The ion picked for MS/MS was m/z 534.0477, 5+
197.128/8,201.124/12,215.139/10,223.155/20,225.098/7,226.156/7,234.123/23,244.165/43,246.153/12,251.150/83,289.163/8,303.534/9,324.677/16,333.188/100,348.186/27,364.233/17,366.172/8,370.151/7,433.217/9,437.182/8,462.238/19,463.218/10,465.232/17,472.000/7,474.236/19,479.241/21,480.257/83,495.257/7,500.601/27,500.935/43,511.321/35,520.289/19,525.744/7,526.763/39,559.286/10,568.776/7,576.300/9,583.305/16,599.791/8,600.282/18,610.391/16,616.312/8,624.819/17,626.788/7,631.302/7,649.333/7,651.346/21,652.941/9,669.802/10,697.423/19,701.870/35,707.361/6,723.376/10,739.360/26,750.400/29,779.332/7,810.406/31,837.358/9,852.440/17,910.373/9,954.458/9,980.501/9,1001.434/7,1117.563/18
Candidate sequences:
* LHLEGYHGTAGDSMSYHSGSVFSAR (90%)
Mods: none
Molecular formula: C115H168N34O38S
Monoisotopic mass: 2665.1979 Da
Mass error: +1.6 ppm
Intensity explained: 38%
Bond coverage: 10 of 24
Protein match: Tenascin-X (TNXB, P22105)
Species: Homo sapiens
Observed mass: 2665.202 Da
Order not shown by the fragments: L1-H2, E4-G11, D12-S13, M14-Y16, G19-V21, A24-R25
Peak labels:
223.155	a2
246.153	y2
251.150	b2
324.677	y6-H2O^2
333.188	y3
364.233	b3
462.238	y4-H2O
463.218	internal LEGY
465.232	y9-H2O^2
474.236	y9^2
480.257	y4
568.776	b11^2
649.333	y6-NH3
669.802	b13^2
723.376	y7
810.406	y8
Probable co-eluting peptide: VPTAIHQLYLDSNK, 3+, precursor 533.62. Ions: b2 197.128, y3 348.186, y5 576.300, y6 739.360, y7 852.440, y8 980.501, y9 1117.563

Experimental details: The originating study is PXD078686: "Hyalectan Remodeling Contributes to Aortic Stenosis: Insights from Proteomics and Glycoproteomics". Taxonomy: Homo sapiens. Sample details: material: aortic valve leaflet; extract: 4 M guanidine hydrochloride extract (core matrisome), deglycosylated. Cleaved with trypsin. Spectra were acquired by HCD fragmentation; the instrument was Q Exactive HF.